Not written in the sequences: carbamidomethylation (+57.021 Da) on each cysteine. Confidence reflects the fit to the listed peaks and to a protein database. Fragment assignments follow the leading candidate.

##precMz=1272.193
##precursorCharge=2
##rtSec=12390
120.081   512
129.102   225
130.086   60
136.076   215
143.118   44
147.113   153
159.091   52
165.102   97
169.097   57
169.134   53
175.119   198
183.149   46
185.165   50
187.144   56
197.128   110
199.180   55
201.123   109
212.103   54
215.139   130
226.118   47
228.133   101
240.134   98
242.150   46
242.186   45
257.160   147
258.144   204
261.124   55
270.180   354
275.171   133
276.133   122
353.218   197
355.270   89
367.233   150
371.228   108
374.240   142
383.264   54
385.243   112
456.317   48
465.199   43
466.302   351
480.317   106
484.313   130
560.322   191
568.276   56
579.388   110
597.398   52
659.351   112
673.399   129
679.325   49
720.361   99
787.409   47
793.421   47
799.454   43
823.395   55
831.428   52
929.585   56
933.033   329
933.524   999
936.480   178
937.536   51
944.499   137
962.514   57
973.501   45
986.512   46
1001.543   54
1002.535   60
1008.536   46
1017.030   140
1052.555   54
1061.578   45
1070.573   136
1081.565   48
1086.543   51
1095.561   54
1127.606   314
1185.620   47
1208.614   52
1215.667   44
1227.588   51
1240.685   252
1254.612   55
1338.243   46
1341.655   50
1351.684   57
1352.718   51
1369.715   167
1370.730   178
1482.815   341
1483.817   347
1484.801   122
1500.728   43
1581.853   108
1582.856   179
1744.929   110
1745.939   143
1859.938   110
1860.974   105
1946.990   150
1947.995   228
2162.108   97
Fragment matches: 147.113 y1, 275.171 y2, 374.240 y3, 560.322 y4, 673.399 y5, 933.524 y7, 1070.573 y8, 1127.606 y9, 1240.685 y10, 1369.715 y11, 1482.815 y12, 1581.853 y13, 1744.929 y14, 1859.938 y15, 1946.990 y16, 270.180 b3, 383.264 b4, 484.313 b5, 597.398 b6, 799.454 b8, 962.514 b9, 1061.578 b10, 130.086 y1-NH3, 257.160 y2-H2O, 258.144 y2-NH3, 1352.718 y11-NH3, 1185.620 y20-NH3++, 466.302 b5-H2O, 579.388 b6-H2O, 944.499 b9-H2O, 129.102 a2, 242.186 a3, 355.270 a4, 456.317 a5, 187.144 internal LT-CO, 197.128 internal LT-H2O, 201.123 internal LS, 215.139 internal LT, 228.133 internal VQ, 261.124 internal PY, 385.243 internal GILT, 465.199 internal SDYV, 659.351 internal PYLWV, 787.409 internal PYLWVQ, 136.076 Imm-Y, 159.091 Imm-W, 1370.730 y11 isotope, 1483.817 y12 isotope, 1582.856 y13 isotope, 1745.939 y14 isotope, 1947.995 y16 isotope
Hits:
#1 VGILTLSDYVLELGHPYLWVQK | 0.99
Modifications: none; Calculated monoisotopic mass: 2542.3835 Da; Share of listed intensity explained: 65%; Source protein: THO complex subunit 5 (THOC5, Q13769); Protein positions: 425-446; Organism: Homo sapiens; Observed mass: 2542.371 Da; Residues whose order the peaks leave open: V1-I3, P16-Y17

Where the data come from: Species of origin: Homo sapiens. Sample details: run type: fraction series; strain: HEK293; material: cells; dose: 250 µg peptide; fraction: 04. The sample was digested using trypsin. Fragmentation used: HCD.